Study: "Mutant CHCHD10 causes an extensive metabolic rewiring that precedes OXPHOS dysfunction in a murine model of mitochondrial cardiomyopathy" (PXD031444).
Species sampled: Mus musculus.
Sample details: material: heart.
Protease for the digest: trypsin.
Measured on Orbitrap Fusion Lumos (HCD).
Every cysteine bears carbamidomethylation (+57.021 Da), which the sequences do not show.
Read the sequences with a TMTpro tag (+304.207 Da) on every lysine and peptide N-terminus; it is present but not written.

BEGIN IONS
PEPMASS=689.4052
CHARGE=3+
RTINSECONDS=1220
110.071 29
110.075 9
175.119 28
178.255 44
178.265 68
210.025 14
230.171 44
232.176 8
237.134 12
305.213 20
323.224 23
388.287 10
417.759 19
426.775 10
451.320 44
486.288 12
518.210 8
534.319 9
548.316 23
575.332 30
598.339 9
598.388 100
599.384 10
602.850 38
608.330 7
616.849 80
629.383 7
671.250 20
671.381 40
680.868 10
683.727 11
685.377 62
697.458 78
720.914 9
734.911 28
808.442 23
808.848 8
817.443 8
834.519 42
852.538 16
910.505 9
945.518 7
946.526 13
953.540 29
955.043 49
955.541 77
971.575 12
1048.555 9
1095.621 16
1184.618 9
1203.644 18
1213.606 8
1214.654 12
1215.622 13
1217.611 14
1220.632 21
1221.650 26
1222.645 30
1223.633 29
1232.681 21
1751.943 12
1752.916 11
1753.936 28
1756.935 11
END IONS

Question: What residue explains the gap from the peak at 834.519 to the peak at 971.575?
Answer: gap=137.056; residue=histidine (H); residue mass=137.059

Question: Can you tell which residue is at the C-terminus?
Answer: K = lysine.

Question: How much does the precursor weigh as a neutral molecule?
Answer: 2065.194 Da [(m/z − 1.00728) × 3].

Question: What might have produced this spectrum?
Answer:
#1 KDNEHHVFK 0.99

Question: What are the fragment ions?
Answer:
m/z 598.388: y2
m/z 616.849: b5 2+
m/z 697.458: y3
m/z 685.377: b6 2+
m/z 451.320: y1
m/z 834.519: y4
m/z 110.071: imm H
m/z 734.911: b7 2+
m/z 808.442: b8 2+
m/z 548.316: b4 2+
m/z 1232.681: b5
m/z 305.213: intact tag
m/z 417.759: y4 2+
m/z 1095.621: b4
m/z 852.538: b2
m/z 1214.654: y7
m/z 971.575: y5
m/z 237.134: internal-HV
m/z 486.288: y5 2+
m/z 683.727: p-NH3 3+
m/z 426.775: b2 2+
m/z 518.210: internal-NEHH
m/z 608.330: b5-NH3 2+

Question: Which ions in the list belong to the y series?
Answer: y1, y2, y3, y4, y5 and y7.

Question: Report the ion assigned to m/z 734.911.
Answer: That peak, m/z 734.911, is b7 2+: the first 7 residues (KDNEHHV), charge 2+.